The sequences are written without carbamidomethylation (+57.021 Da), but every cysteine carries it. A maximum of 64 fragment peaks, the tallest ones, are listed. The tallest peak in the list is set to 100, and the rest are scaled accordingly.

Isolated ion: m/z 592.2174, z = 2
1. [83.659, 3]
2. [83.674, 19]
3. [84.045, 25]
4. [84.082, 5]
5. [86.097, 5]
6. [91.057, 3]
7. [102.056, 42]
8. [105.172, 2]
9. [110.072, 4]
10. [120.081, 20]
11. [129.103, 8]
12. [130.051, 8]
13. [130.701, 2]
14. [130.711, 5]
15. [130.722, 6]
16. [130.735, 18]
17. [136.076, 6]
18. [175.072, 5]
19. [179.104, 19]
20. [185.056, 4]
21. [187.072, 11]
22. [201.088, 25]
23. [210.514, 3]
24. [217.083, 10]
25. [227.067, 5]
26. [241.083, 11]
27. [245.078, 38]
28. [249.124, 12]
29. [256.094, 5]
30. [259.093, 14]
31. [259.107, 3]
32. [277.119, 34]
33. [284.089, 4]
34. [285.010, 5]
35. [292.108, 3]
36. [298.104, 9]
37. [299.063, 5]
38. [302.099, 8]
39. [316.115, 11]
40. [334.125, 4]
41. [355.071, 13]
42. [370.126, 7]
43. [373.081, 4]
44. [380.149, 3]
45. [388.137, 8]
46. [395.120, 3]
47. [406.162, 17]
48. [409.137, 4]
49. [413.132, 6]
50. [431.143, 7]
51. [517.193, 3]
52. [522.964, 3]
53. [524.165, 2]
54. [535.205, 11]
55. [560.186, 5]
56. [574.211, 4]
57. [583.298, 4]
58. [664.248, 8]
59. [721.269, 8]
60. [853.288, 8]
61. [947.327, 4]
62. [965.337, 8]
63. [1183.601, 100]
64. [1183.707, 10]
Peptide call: FEEEEGEDEA
Estimated probability: 0.99
Mass error: +0.2 ppm
Share of listed intensity explained: 40%
Labelled peaks: [(102.056, "Imm-E"), (277.119, "b2+"), (201.088, "y2-H2O+"), (84.045, "Imm-E-H2O"), (120.081, "Imm-F"), (406.162, "b3+"), (249.124, "a2+"), (316.115, "y3-H2O+"), (535.205, "b4+"), (664.248, "b5+"), (388.137, "int. EEE"), (721.269, "b6+"), (965.337, "b8+"), (302.099, "int. GED"), (370.126, "int. EEE-H2O"), (431.143, "int. EGED"), (334.125, "y3+"), (947.327, "b8-H2O+"), (284.089, "int. GED-H2O"), (517.193, "b4-H2O+"), (259.107, "b2-H2O+")]

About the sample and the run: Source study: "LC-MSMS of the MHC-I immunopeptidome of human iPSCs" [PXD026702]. Sampled organism(s): Homo sapiens. Experimental condition: strain: Fibro-iPSC; material: cells; treatment: untreated; extract: MHC class I immunoprecipitation (W6/32). Enzyme: none (no digestion step). Note that the instrument was Q Exactive HF.